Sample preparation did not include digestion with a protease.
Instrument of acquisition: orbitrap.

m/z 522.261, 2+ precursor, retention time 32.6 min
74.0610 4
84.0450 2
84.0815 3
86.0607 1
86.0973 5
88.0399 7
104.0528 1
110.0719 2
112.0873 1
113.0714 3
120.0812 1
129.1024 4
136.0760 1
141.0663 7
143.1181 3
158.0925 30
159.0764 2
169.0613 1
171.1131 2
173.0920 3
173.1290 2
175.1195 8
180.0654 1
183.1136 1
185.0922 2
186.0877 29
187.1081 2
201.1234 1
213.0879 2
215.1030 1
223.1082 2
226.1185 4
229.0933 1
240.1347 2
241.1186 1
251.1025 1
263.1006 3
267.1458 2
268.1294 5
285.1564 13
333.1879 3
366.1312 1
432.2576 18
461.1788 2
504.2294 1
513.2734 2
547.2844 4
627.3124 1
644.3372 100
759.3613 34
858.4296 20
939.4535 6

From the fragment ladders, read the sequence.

For the precursor at m/z 522.261 in charge state 2+, the neutral mass is 1042.507 Da.

y ladder from the C-terminus, baseline water + proton = 19.018:
y1 175.1195: +156.1017 = R
y3 333.1879: +158.0684 = possibly A + S, or G + T (order not shown)
y4 432.2576: +99.0697 = V
y5 547.2844: +115.0268 = D
y6 644.3372: +97.0528 = P
y7 759.3613: +115.0241 = D
y8 858.4296: +99.0683 = V
Gap from the last y ion to MH+: 185.09 = possibly A + N, or G + Q (order not shown)

b ladder (N-terminus first), start = proton (1.007):
b2 186.0877: +185.0804 = possibly A + N, or G + Q (order not shown)
b3 285.1564: +99.0687 = V

The steps fix [gap 185.0804]VDPDV[gap 158.0684]R, where a mass stands for residues that they leave open.

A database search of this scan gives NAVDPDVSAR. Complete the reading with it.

The gap of 185.0804 is NA, calculated 185.080.
The gap of 158.0684 is SA, calculated 158.069.
Peptide mass: 1042.504 Da (calculated).

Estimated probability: 99%
Assigned peaks: 644.34 = y6 | 759.36 = y7 | 158.09 = a2 | 186.09 = b2 | 858.43 = y8 | 432.26 = y4 | 285.16 = b3 | 175.12 = y1 | 141.07 = SA-H2O internal | 88.04 = Imm-D | 268.13 = b3-NH3 | 547.28 = y5 | 333.19 = y3 | 143.12 = AV-CO internal | 267.15 = b3-H2O | 185.09 = DP-CO internal | 213.09 = DP internal | 171.11 = AV internal | 187.11 = VS internal | 159.08 = SA internal | 215.10 = VD internal | 627.31 = y6-NH3 | 112.09 = Imm-R-NH3 | 169.06 = b2-NH3